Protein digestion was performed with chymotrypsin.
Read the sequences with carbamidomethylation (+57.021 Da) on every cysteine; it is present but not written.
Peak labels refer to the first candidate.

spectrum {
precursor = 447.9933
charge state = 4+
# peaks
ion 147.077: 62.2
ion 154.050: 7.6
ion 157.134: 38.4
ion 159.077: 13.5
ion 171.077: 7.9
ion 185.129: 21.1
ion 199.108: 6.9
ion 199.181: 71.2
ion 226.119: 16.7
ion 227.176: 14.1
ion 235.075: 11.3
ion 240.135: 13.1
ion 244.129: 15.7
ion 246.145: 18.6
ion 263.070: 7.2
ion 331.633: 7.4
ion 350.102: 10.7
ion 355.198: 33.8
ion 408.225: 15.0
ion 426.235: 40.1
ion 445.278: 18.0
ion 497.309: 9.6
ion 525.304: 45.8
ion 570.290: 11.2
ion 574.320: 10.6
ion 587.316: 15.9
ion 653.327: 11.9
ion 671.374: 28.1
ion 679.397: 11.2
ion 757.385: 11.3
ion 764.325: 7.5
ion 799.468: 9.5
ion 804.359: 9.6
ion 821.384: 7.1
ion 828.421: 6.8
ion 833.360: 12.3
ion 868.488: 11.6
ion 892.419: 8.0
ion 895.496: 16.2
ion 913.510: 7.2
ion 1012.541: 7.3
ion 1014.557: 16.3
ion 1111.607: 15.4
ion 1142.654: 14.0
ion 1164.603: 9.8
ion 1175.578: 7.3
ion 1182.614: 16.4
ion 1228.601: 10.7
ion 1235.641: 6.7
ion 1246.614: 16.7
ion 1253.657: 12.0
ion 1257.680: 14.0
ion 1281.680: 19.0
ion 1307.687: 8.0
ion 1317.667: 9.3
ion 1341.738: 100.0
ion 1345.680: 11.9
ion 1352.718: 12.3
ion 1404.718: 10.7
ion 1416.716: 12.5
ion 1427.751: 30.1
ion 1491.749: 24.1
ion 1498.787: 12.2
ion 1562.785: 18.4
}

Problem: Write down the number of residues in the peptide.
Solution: It has 16 residues.

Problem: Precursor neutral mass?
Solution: Mass (neutral) 1787.944 Da, computed as (m/z − 1.00728) × 4.

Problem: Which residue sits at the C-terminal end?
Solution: Q = glutamine.

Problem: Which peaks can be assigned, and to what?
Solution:
| m/z | ion |
|---|---|
| 147.077 | y1 |
| 246.145 | y2 |
| 445.278 | y4 |
| 574.320 | y5 |
| 671.374 | y6 |
| 799.468 | y7 |
| 913.510 | y8 |
| 1014.557 | y9 |
| 1142.654 | y10 |
| 1257.680 | y11 |
| 1404.718 | y12 |
| 1491.749 | y13 |
| 1562.785 | y14 |
| 227.176 | b2 |
| 895.496 | y8-H2O |
| 1427.751 | y13-CH4SO |
| 1498.787 | y14-CH4SO |
| 199.181 | a2 |
| 350.102 | int. SM(ox)D |
| 355.198 | int. KPE |
| 426.235 | int. PEKA |
| 525.304 | int. PEKAV |

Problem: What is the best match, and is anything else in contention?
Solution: {"ILASM(ox)DKTNKPEKAVQ": "high, 99%"}

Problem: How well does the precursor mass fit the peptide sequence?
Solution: The m/z calculates to 447.9936, so the error is -0.6 ppm.

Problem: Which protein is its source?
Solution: Synaptonemal complex protein 4 (syp-4, Q9N5K3), residues 271 to 286.

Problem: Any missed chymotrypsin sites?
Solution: 1, namely after L2.

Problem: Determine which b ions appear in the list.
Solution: b2.